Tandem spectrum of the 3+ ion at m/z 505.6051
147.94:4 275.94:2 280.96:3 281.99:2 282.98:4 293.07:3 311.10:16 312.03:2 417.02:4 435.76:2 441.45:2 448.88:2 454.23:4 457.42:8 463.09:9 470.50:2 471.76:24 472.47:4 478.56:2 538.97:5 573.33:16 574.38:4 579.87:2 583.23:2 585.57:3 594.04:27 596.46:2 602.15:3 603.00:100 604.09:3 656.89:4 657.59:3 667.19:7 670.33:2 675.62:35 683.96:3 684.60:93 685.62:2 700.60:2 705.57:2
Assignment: KLIFAPSRYQYE
Match confidence: 99%
Chemical formula: C72H107N17O19; Theoretical neutral mass: 1513.7929 Da; Mass error: +0.4 ppm; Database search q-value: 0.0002; Observed mass: 1513.793 Da; Residues whose order the peaks leave open: K1-A5, S7-R8
Peaks accounted for: 147.94 y1, 293.07 y2-H2O, 311.10 y2, 457.42 b8++, 463.09 y7-H2O++ or y7-NH3++, 471.76 y7++, 538.97 b9++, 573.33 b5, 574.38 b5 isotope, 594.04 b10-H2O++, 602.15 y4, 603.00 b10++, 670.33 b6, 675.62 b11-H2O++, 684.60 b11++

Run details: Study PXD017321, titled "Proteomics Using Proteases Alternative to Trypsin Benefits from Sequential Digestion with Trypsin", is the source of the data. This sample is of Schizosaccharomyces pombe OY26 origin. Experimental condition: strain: oy26; material: whole cell lysate; extract: in-gel digest with GluC. Digested with Glu-C. For these measurements the instrument was LTQ Orbitrap Elite and fragmentation was done by CID. Fragments were measured at unit resolution, so match them within 0.5 m/z.